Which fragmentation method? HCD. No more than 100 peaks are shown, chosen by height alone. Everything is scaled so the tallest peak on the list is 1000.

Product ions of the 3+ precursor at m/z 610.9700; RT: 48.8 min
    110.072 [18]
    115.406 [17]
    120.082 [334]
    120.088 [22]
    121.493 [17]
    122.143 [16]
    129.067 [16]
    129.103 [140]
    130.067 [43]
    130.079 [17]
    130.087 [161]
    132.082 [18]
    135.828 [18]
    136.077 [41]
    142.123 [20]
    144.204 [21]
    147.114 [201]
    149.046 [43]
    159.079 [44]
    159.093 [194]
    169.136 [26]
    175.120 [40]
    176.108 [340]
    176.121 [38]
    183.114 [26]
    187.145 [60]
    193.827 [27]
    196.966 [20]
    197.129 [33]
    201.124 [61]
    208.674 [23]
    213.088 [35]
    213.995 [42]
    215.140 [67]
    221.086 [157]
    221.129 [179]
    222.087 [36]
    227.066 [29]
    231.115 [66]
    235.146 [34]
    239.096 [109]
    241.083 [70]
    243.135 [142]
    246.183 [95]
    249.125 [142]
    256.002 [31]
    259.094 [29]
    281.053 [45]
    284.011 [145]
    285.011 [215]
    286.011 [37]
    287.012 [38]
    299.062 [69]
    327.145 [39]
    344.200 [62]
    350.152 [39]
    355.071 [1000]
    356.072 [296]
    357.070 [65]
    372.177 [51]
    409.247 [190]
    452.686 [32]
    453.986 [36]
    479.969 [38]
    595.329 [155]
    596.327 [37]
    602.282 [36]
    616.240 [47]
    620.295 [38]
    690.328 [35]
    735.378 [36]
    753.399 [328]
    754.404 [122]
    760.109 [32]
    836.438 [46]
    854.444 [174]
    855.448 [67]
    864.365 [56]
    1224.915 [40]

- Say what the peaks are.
  y1 +K 147.114, y2 +V 246.183, y3 +Y 409.247, y4 +W 595.329, y6 +GT 753.399, y7 +T 854.444, b2 +FT 249.125, b5 +LEE 620.295, b7 +ED 864.365, y1-H2O 129.103, y1-NH3 130.087, y6-H2O 735.378, y7-H2O 836.438, b2-H2O 231.115, b3-H2O 344.200, b5-H2O 602.282, a2 221.129, internal LEE 372.177, imm F 120.082, imm Y 136.077, imm W 159.093, y4 13C 596.327, y6 13C 754.404, y7 13C 855.448

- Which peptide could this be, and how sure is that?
  1) FTLEEEDITGTWYVK | 0.99

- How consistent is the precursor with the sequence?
  Error +8.6 ppm vs. calculated m/z 610.9647.

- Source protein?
  Odorant-binding protein 2a (OBP2A, Q9NY56), residues 18 to 32 (shared; other genes: 1).

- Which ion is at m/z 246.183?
  The peak at m/z 246.183 is assigned to y2, which represents the last 2 residues (VK), charge 1+.

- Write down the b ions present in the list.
  b2, b5 and b7.